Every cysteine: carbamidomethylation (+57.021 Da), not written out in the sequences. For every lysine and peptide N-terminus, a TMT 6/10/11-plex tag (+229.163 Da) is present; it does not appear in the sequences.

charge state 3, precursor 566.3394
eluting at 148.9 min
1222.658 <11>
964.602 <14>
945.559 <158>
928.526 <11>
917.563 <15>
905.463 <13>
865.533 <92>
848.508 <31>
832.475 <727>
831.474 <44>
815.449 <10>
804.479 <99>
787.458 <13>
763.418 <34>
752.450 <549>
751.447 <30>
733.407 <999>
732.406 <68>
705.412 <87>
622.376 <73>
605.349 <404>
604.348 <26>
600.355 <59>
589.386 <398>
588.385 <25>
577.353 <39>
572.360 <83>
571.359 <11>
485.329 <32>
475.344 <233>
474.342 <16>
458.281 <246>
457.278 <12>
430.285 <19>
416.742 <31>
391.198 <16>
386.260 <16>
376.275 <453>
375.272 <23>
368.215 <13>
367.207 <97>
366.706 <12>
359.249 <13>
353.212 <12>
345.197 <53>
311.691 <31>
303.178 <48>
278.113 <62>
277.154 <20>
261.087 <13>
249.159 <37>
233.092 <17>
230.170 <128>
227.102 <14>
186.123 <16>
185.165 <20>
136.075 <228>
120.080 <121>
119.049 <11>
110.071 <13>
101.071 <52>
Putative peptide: DLFQVIYNVK
Probability correct: 99%
Mods: only the fixed ones
Chemical formula: C75[13C]8H131N15[15N]2O20
Calculated mass: 1695.9965 Da
Error: -0.1 ppm
Intensity explained: 87%
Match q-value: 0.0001
Organism: Felis catus
Measured neutral mass: 1695.996 Da
Residues whose order the peaks leave open: none
Annotation:
ion	m/z
b4	733.407
b5	832.475
y4	752.450
y1	376.275
b3	605.349
y3	589.386
b2	458.281
y2	475.344
imm(Y)	136.075
b6	945.559
tag ion	230.170
imm(F)	120.080
a5	804.479
y5	865.533
a4	705.412
y3-NH3	572.360
int(YN)	278.113
b1	345.197
imm(Q)	101.071
a3	577.353
int(IY-CO)	249.159
y5-NH3	848.508
int(IY)	277.154
a2	430.285
int(IYN)	391.198
a6	917.563
y6	964.602
y4-NH3++	368.215
y1-NH3	359.249
b8	1222.658
b6-NH3	928.526
b5-NH3	815.449

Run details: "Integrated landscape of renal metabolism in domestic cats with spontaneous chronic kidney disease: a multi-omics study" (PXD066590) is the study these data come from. Biological source: Felis catus. Sample details: material: kidney medulla. The protease here was trypsin. MS used: Orbitrap Fusion Lumos.